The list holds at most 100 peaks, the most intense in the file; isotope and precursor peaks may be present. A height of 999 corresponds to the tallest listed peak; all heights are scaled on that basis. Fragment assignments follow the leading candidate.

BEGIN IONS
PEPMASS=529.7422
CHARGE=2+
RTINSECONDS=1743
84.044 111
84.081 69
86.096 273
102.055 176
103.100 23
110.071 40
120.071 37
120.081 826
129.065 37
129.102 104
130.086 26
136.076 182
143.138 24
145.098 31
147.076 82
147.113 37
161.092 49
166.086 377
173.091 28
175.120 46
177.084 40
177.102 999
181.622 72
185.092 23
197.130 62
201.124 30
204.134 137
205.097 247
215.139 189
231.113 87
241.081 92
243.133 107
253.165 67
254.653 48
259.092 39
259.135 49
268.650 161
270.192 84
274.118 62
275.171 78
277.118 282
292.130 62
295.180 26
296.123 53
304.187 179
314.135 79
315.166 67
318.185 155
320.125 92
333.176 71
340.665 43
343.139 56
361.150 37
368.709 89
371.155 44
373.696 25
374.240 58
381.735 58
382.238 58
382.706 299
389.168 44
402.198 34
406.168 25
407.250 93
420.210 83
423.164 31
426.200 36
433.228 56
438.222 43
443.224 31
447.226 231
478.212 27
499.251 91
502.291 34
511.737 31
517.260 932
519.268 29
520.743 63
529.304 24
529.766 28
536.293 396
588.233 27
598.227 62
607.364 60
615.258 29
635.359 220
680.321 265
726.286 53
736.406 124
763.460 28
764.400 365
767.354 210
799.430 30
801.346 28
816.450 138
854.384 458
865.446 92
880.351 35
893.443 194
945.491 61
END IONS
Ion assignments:
m/z 84.044: E-H2O immonium
m/z 84.081: K-NH3 immonium
m/z 102.055: E immonium
m/z 120.081: F immonium
m/z 129.102: y1-H2O
m/z 130.086: y1-NH3
m/z 136.076: Y immonium
m/z 147.113: y1
m/z 177.102: a2
m/z 185.092: internal-PS
m/z 204.134: y2
m/z 205.097: b2
m/z 259.135: y5++
m/z 274.118: b3-H2O
m/z 292.130: b3
m/z 296.123: internal-PSE-H2O
m/z 314.135: internal-PSE
m/z 315.166: y3-H2O
m/z 333.176: y3
m/z 340.665: y6++
m/z 361.150: b4-H2O
m/z 371.155: internal-PSEG
m/z 402.198: y4-H2O
m/z 420.210: y4
m/z 499.251: y5-H2O
m/z 517.260: y5
m/z 520.743: precursor-H2O++
m/z 680.321: y6
m/z 767.354: y7
m/z 854.384: y8
Putative peptide: GFSSYPSEGK
Confidence: confident, 99%
Not ruled out: none
Calculated monoisotopic mass: 1057.4716 Da
Precursor mass error: -1.7 ppm
Matched intensity: 47%
Observed mass: 1057.470 Da
Residues the ladder does not order: G1-F2

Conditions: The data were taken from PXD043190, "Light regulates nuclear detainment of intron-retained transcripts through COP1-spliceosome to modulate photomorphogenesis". The origin of the sample is Arabidopsis thaliana. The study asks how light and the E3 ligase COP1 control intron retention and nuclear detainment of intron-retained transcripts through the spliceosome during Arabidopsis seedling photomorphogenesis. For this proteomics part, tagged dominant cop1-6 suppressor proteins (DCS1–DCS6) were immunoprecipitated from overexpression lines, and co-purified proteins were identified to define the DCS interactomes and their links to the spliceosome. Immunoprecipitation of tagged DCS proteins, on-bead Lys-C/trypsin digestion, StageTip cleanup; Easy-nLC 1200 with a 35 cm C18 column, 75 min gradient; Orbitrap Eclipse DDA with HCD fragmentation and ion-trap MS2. Sample details: genotype: DCS1 overexpression (YFP tag); treatment: immunoprecipitation bait DCS1 (YFP tag). The digest was prepared with trypsin. Ion dissociation was performed by HCD.